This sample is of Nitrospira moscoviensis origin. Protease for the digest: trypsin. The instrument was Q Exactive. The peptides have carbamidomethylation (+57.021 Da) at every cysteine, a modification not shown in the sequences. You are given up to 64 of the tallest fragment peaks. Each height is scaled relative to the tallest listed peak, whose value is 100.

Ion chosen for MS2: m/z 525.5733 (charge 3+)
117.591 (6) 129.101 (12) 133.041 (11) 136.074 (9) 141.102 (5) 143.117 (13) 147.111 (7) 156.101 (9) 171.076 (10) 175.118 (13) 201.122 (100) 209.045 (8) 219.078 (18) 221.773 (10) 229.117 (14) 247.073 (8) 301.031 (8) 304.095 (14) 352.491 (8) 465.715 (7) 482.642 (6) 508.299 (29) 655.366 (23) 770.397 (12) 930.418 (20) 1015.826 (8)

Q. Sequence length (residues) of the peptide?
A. The peptide is 13 residues long.

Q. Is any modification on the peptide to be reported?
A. No modification to report.

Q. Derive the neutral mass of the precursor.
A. Applying (m/z − 1.00728) × 3 yields 1573.698 Da.

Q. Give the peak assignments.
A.
- y1 +R, 175.118
- y4 +PHV, 508.299
- y5 +F, 655.366
- y6 +D, 770.397
- y7 +C, 930.418
- y7 2+, 465.715
- b2 +DI, 229.117
- a2, 201.122
- DM-CO internal, 219.078
- DM internal, 247.073
- DMG internal, 304.095
- C(cam) immonium, 133.041

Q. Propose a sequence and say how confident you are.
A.
* DIDMGLCDFPHVR (high)

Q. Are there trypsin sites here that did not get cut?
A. No.

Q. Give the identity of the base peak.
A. Peak at m/z 201.122, assigned a2: the first 2 residues (DI), charge 1+, minus CO.

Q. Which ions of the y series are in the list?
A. y1, y4, y5, y6 and y7.

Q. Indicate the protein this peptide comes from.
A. DUF2203 domain-containing protein (NITMOv2_0818, A0A0K2G8G6), residues 89 to 101.